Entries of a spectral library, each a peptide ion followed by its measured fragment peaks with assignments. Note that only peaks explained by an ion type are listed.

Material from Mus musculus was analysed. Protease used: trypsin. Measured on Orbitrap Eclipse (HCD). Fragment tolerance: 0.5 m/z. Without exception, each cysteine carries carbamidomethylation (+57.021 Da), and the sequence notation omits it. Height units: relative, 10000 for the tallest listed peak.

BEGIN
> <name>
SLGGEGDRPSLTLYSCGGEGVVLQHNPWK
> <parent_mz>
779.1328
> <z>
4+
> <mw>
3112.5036
201.2 (947) = b(2)
430.4 (463) = y(3)
711.2 (943) = y(13) 2+
834.7 (1510) = y(15) 2+
891.0 (1021) = y(24) 3+
915.9 (844) = y(16) 2+
922.6 (675) = y(7)
923.5 (240) = y(7) iso1
953.2 (1198) = y(26) 3+
972.2 (10000) = y(27) 3+
1021.6 (752) = y(8)
1022.5 (277) = y(8) iso1
END
Confidence: 99%

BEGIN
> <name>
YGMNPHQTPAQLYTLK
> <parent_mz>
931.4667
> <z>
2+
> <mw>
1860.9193
221.1 (1237) = b(2)
260.2 (3276) = y(2)
361.3 (2123) = y(3)
466.3 (2598) = b(4)
524.3 (3851) = y(4)
613.3 (3342) = b(11) 2+
637.3 (1578) = y(5)
650.3 (2698) = y(11) 2+
672.2 (1343) = a(6)
683.3 (1125) = b(6)-NH3
698.7 (3461) = y(12) 2+
700.3 (4057) = b(6)
828.3 (3864) = b(7)
829.2 (1403) = b(7) iso1
922.4 (3135) = p-H2O 2+
933.5 (10000) = y(8)
1034.6 (8749) = y(9)
END
Confidence: 99%

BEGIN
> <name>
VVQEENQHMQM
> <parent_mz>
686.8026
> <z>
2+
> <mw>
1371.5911
199.1 (5220) = b(2)
260.1 (3731) = y(2)-H2O
327.2 (4444) = b(3)
409.2 (1465) = y(3)
546.3 (6210) = y(4)
587.6 (3829) = y(9) 2+
637.3 (2260) = y(10) 2+
677.8 (5067) = p-H2O 2+
917.3 (3392) = y(7)
964.4 (1979) = b(8)
1028.4 (1805) = y(8)-H2O
1046.5 (10000) = y(8)
END
Confidence: 99%

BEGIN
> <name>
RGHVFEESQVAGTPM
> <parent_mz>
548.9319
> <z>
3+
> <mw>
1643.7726
247.1 (10000) = y(2)
323.2 (297) = a(3)
348.1 (283) = y(3)
351.3 (488) = b(3)
387.2 (431) = y(4)-H2O
428.5 (1553) = b(7) 2+
450.3 (1017) = b(4)
463.0 (2296) = b(8)-H2O 2+
471.8 (1344) = b(8) 2+
536.1 (6948) = b(9) 2+
543.2 (1244) = p-H2O 3+
585.7 (4553) = b(10) 2+
597.4 (565) = b(5)
700.0 (463) = b(13) 2+
726.4 (433) = b(6)
855.5 (622) = b(7)
856.3 (408) = b(7) iso1
924.5 (279) = b(8)-H2O
942.5 (444) = b(8)
943.4 (264) = b(8) iso1
1070.5 (1751) = b(9)
1071.5 (1484) = b(9) iso1
END
Confidence: 99%

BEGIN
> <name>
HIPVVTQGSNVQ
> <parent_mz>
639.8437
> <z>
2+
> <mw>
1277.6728
223.2 (6054) = a(2)
246.2 (3645) = y(2)
251.2 (10000) = b(2)
447.3 (1818) = y(4) or b(4)
546.4 (4195) = b(5)
629.4 (1894) = b(6)-H2O
631.2 (6475) = p-H2O 2+
733.3 (2649) = y(7)
775.4 (2474) = b(7)
815.4 (1972) = y(8)-NH3 or b(8)-NH3
919.4 (7816) = b(9)
1015.6 (1691) = b(10)-H2O
END
Confidence: 99%